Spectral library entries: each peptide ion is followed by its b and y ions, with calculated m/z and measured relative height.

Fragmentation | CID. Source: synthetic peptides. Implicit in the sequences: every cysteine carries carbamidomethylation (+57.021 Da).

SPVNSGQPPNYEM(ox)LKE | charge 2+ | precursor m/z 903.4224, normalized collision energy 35
398.20 30 b4
485.24 20 b5
536.27 20 y4
542.26 10 b6
665.32 30 y5
670.32 220 b7
761.85 30 y13++
767.37 10 b8
811.38 20 y14++
828.38 40 y6
859.91 10 y15++
978.46 10 b10
1039.48 40 y8
1136.53 999 y9
1141.53 30 b11
1264.59 10 y10
1270.57 30 b12
1321.61 40 y11
1408.64 40 y12
1417.61 20 b13
1522.68 30 y13
1530.69 40 b14

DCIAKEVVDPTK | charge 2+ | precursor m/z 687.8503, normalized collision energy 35
248.16 50 y2
276.06 100 b2
345.21 719 y3
389.15 100 b3
458.26 10 y8++
460.19 180 b4
493.78 20 y9++
550.32 50 y10++
559.31 90 y5
588.28 30 b5
614.80 10 b11++
630.34 599 y11++
658.38 130 y6
717.32 100 b6
787.42 280 y7
816.39 120 b7
915.46 480 b8
986.55 350 y9
1030.49 999 b9
1099.64 80 y10
1228.59 50 b11

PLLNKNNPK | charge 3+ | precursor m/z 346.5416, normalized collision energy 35
147.11 40 y1
211.14 170 b2
236.63 20 y4++
244.17 110 y2
283.69 30 b5++
300.68 70 y5++
340.71 120 b6++
358.21 220 y3
397.73 80 b7++
414.24 839 y7++
438.27 100 b4
446.26 30 b8++
470.78 999 y8++
472.25 300 y4
566.37 40 b5
600.35 50 y5
680.41 10 b6
714.39 50 y6

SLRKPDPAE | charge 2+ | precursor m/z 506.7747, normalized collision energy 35
148.06 10 y1
201.12 20 b2
219.10 50 y2
316.15 509 y3
349.20 60 b6++
357.22 30 b3
397.73 50 b7++
406.72 30 y7++
431.18 10 y4
433.25 500 b8++
485.32 90 b4
528.23 40 y5
656.33 20 y6
697.40 999 b6
794.45 20 b7
812.43 20 y7
865.49 20 b8

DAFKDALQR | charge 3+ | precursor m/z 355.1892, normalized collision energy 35
175.12 10 y1
187.07 130 b2
208.63 20 y3++
301.67 10 y5++
303.18 200 y2
324.65 20 b6++
334.14 10 b3
365.71 50 y6++
381.20 30 b7++
416.26 30 y3
439.25 999 y7++
474.77 20 y8++
648.30 40 b6

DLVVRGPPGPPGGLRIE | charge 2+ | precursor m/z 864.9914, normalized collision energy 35
328.19 20 b3
417.25 10 y3
530.33 10 y4
545.31 40 y11++
583.36 100 b5
587.35 20 y5
640.38 50 b6
644.37 10 y6
651.87 20 y13++
701.40 30 y14++
734.92 240 b15++
737.43 20 b7
741.43 20 y7
750.94 30 y15++
791.46 140 b16++
807.48 999 y16++
834.48 30 b8
838.48 60 y8
891.50 40 b9
895.50 30 y9
988.56 10 b10
992.55 50 y10
1089.61 100 y11
1142.63 10 b12
1146.63 210 y12
1312.74 10 b14

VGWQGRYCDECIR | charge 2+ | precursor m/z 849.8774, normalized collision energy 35
288.20 20 y2
343.18 20 b3
448.23 120 y3
471.24 20 b4
528.26 10 b5
561.74 10 b9++
577.28 999 y4
614.76 20 y9++
678.79 20 y10++
684.36 80 b6
692.30 60 y5
706.28 10 b11++
771.83 40 y11++
800.34 20 y12++
1007.45 30 b8
1015.40 110 y7
1122.48 989 b9
1251.52 120 b10
1411.55 30 b11
1524.64 40 b12
1542.66 20 y11

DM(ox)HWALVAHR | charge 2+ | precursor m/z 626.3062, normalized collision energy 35
263.07 20 b2
312.18 50 y2
383.21 150 y3
400.13 50 b3
426.75 20 y7++
482.28 130 y4
495.28 430 y8++
568.79 480 y9++
586.21 160 b4
595.37 999 y5
657.24 70 b5
666.40 320 y6
770.33 60 b6
852.48 210 y7
869.40 110 b7
940.43 40 b8
989.54 60 y8
1077.49 60 b9

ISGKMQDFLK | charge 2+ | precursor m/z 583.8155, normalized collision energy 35
201.12 30 b2
258.14 20 b3
260.20 50 y2
386.24 50 b4
391.20 10 y6++
407.27 440 y3
454.22 50 b8++
455.25 639 y7++
483.76 569 y8++
510.76 20 b9++
517.28 70 b5
522.29 90 y4
527.27 999 y9++
645.34 60 b6
650.35 160 y5
760.37 410 b7
781.39 470 y6
907.43 120 b8
909.49 40 y7
966.51 220 y8
1020.52 240 b9
1053.54 90 y9

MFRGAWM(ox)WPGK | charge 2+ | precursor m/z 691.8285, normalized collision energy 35
301.19 714 y3
435.22 95 b3
487.27 238 y4
563.28 95 b5
590.26 95 b9++
618.78 48 b10++
634.30 95 y5
749.36 190 b6
820.38 48 y6
896.39 428 b7
948.44 95 y8
1082.47 999 b8
1236.54 238 b10

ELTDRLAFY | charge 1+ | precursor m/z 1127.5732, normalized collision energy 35
615.31 150 b5
669.37 999 y5
728.39 40 b6
784.40 50 y6
799.43 90 b7
885.45 40 y7
946.50 480 b8
998.53 450 y8

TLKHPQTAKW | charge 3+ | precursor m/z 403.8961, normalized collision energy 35
205.10 113 y1
215.14 57 b2
289.18 19 b5++
333.19 19 y2
343.23 38 b3
353.21 113 b6++
365.70 999 y6++
434.23 75 y7++
439.25 19 b8++
480.29 207 b4
498.27 509 y8++
503.30 151 b9++
505.28 113 y4
554.82 57 y9++
633.34 19 y5
730.39 38 y6
867.45 19 y7

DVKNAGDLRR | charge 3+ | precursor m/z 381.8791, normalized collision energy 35
175.12 70 y1
215.10 20 b2
222.66 999 y3++
344.20 829 y6++
401.22 270 y7++
444.30 20 y3
457.24 30 b4
465.27 529 y8++
514.80 20 y9++
585.30 60 b6
700.33 150 b7

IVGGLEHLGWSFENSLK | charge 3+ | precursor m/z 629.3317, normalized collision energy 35
213.16 50 b2
412.71 10 y7++
531.79 20 b10++
575.31 10 b11++
590.31 20 y5
723.85 10 y12++
737.38 20 y6
808.91 20 y14++
824.41 20 y7
837.42 999 y15++
886.95 30 y16++